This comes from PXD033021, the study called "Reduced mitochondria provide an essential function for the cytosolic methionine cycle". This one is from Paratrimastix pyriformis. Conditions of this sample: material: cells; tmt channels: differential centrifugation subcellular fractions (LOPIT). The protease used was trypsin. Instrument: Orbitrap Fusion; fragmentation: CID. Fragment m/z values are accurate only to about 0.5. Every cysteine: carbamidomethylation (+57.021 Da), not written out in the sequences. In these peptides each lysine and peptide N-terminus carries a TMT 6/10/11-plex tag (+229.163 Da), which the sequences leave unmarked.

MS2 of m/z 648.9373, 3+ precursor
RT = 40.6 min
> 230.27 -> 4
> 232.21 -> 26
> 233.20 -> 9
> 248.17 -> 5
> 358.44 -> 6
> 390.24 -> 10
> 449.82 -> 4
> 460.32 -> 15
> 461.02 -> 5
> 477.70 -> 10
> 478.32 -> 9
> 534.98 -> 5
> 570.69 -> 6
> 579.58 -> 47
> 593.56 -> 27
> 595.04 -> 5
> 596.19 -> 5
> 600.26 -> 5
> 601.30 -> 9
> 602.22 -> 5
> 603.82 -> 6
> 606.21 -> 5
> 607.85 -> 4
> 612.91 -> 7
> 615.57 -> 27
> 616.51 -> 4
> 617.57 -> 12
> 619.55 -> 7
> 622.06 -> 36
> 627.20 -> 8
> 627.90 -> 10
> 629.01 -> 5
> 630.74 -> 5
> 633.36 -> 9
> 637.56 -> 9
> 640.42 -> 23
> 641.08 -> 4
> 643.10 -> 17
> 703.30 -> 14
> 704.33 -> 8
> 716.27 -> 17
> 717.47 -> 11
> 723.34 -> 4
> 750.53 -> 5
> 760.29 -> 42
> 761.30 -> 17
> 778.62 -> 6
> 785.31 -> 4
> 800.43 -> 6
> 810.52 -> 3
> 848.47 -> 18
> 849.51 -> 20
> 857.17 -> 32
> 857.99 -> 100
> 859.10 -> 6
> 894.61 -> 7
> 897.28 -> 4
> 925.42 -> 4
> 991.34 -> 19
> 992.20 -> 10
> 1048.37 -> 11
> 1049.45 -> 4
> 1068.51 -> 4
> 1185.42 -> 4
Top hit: CPNDCN[Deamidated]GHGPCVDGR
Match probability: 98%
Elemental formula: C72[13C]4H118N25[15N]O28S3
Calculated mass: 1943.7876 Da
Mass error: +1.3 ppm
Cleavages seen: 9 of 14
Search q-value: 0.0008
Protein match: EGF-like domain-containing protein (PAPYR_5068, A0ABQ8UMT4)
Residues the ladder does not order: P2-N3, C5-N6, C11-D13, G14-R15
Ion assignments:
y2 232.21
b1 390.24
y9(2+) 477.70
b8(2+) 593.56
b3 601.30
y5 606.21
y11(2+) 615.57
b9(2+) 622.06
precursor-H2O(3+) 643.10
y6 703.30
y6 iso1 704.33
b4 716.27
y7 760.29
y7 iso1 761.30
b13-H2O(2+) 848.47
b13(2+) 857.17
y8 897.28
b6 991.34
b6 iso1 992.20
b7 1048.37
b7 iso1 1049.45
b8 1185.42